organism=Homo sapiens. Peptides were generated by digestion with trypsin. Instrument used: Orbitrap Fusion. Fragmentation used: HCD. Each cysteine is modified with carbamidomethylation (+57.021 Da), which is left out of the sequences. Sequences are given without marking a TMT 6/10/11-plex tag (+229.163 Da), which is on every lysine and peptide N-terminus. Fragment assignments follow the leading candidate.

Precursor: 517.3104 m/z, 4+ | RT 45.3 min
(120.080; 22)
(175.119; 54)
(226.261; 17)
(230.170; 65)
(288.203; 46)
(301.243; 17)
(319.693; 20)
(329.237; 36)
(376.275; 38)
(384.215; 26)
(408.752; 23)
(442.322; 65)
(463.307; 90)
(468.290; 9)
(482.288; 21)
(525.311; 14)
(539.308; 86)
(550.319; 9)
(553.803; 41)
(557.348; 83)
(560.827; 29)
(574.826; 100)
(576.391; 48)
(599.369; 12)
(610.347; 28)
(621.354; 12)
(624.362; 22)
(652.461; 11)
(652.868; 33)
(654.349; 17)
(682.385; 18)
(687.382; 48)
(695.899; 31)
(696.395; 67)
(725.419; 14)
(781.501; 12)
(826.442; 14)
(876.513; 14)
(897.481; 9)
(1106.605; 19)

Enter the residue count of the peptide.
The peptide is 13 residues long.

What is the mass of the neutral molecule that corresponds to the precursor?
The calculation (m/z − 1.00728) × 4 returns 2065.212 Da.

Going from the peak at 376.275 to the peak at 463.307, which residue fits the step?
The gap is 87.032, which matches serine (S), residue mass 87.032.

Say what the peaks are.
376.28 = y(1) +K | 463.31 = y(2) +S | 576.39 = y(3) +L | 408.75 = b(3)++ +DKN | 482.29 = b(4)++ +F | 539.31 = b(5)++ +N | 574.83 = b(6)++ +A | 624.36 = b(7)++ +V | 652.87 = b(8)++ +G | 687.38 = b(9)-H2O++ | 120.08 = Imm-F | 230.17 = whole tag

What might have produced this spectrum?
DKNFNAVGSVLSK (confidence 99%)

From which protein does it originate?
Vacuolar protein sorting-associated protein 33A (VPS33A, Q96AX1), residues 301 to 313.

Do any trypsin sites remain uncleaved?
Total missed: 1 (after K2).

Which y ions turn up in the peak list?
y1, y2 and y3.

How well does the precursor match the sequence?
Error in ppm: -0.7 (calculated m/z 517.3108).